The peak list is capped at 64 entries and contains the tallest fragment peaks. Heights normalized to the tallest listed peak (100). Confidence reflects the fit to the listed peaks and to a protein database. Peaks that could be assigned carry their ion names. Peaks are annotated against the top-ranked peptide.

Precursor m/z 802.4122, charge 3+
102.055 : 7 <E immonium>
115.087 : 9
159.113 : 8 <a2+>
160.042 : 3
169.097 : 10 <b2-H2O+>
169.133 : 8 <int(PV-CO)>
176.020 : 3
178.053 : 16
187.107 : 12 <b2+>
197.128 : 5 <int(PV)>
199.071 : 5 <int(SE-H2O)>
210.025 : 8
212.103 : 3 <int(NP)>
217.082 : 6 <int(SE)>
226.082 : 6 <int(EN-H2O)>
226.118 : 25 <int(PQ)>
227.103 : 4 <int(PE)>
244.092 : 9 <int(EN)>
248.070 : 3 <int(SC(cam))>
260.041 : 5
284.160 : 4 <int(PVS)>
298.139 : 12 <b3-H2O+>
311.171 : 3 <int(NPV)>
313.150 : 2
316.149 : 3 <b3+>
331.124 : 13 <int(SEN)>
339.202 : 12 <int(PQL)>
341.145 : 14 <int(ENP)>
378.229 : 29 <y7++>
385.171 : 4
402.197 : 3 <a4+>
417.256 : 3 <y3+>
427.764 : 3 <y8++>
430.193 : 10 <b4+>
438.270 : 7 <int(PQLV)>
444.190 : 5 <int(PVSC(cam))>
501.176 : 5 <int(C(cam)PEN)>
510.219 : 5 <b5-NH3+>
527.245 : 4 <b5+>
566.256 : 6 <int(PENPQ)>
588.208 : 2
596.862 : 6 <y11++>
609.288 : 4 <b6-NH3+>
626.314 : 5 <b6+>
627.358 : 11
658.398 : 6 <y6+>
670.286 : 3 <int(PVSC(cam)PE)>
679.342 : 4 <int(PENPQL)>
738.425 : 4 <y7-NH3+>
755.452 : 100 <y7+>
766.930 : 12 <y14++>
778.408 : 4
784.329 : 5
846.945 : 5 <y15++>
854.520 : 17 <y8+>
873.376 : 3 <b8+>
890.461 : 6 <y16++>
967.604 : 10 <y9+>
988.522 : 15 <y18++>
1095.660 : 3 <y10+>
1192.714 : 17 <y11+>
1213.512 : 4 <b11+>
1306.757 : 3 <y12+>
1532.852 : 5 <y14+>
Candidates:
- VSENPVSC(cam)PENPQLVPGALNRK (0.99)
PTMs: carbamidomethylation on C8; Chemical formula: C102H169N31O34S; Precursor error: -0.9 ppm; Measured neutral mass: 2404.215 Da

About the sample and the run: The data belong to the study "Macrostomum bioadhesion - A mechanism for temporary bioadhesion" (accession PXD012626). The origin of the sample is Macrostomum lignano. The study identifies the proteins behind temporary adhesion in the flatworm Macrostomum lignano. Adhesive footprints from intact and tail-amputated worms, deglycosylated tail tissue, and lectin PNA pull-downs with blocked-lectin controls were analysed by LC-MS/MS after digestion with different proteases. Sample details: strain: DV1; material: adhesive footprints. Proteolysis was carried out with trypsin. Fragmentation by HCD; spectra measured on Q Exactive.